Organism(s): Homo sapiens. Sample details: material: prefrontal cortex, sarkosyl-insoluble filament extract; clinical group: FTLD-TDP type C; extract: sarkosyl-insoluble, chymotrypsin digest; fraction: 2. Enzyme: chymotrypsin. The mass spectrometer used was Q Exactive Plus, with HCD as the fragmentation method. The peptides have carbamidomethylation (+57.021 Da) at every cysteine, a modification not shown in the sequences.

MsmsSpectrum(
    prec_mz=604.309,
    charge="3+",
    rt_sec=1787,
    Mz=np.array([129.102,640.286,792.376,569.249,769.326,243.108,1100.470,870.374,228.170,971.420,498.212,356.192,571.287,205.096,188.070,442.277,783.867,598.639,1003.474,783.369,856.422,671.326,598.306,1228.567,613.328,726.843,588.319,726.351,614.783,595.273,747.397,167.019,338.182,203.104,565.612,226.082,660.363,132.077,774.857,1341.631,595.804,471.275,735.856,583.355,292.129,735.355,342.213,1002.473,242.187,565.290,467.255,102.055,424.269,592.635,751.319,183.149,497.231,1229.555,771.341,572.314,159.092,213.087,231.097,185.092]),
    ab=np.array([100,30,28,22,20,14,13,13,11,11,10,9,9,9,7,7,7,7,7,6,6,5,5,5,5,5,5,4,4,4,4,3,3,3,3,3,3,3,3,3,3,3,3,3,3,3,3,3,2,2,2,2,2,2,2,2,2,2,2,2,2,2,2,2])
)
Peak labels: y2 +RY at 338.182, y3 +C at 498.212, y4 +A at 569.249, y5 +A at 640.286, y6 +E at 769.326, y7 +T at 870.374, y8 +T at 971.420, y9 +E at 1100.470, y10 +K at 1228.567, y10++ at 614.783, y11 +L at 1341.631, y11++ at 671.326, y12++ +Q at 735.355, y13++ +N at 792.376, y14++ +K at 856.422, y14+++ at 571.287, b2 +VK at 228.170, b3 +N at 342.213, b5 +QL at 583.355, b8++ +KET at 471.275, y6-H2O at 751.319, y12-H2O++ at 726.351, y12-NH3++ at 726.843, y13-H2O++ at 783.369, y13-NH3++ at 783.867, b11-NH3++ at 613.328, parent-H2O+++ at 598.306, parent-NH3+++ at 598.639, int. TT-H2O at 185.092, int. TT at 203.104, int. ET-H2O at 213.087, int. ET at 231.097, int. LK at 242.187, int. NQ at 243.108, int. NQL at 356.192, E immonium at 102.055, y12++ isotope at 735.856
First choice: VKNQLKETTEAACRY (99%)
Elemental formula: C76H127N23O26S
Cleavages seen: 13 of 14
Protein match: Glutathione S-transferase kappa 1 (GSTK1, Q9Y2Q3)
Species: Homo sapiens
Neutral mass: 1809.905 Da
Peptide ends: one end was not made by the enzyme